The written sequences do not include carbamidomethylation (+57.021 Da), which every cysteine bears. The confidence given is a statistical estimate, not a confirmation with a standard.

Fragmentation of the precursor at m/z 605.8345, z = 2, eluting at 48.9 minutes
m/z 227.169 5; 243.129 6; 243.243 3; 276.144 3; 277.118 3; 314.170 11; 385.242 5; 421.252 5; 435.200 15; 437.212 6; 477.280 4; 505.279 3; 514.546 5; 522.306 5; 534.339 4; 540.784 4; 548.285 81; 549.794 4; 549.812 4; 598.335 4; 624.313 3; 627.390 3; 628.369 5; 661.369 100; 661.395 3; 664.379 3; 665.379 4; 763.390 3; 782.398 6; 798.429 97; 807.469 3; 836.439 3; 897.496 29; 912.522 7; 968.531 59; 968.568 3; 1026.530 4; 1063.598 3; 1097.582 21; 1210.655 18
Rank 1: IEAVHLLMER
Reliability: almost certain, 99%
Precursor mass error: +0.4 ppm
Backbone bonds with an ion: 7 of 9
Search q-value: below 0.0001
Measured neutral mass: 1209.654 Da
Fragment ions: 314.170: b3 | 421.252: AVHL internal | 435.200: y3 | 437.212: EAVH internal | 540.784: y9-NH3++ | 548.285: y4 | 661.369: y5 | 798.429: y6 | 897.496: y7 | 968.531: y8 | 1097.582: y9 | 1210.655: p

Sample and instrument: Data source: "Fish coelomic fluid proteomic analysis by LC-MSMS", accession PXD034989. Digest: trypsin. The measurements were made on timsTOF Pro.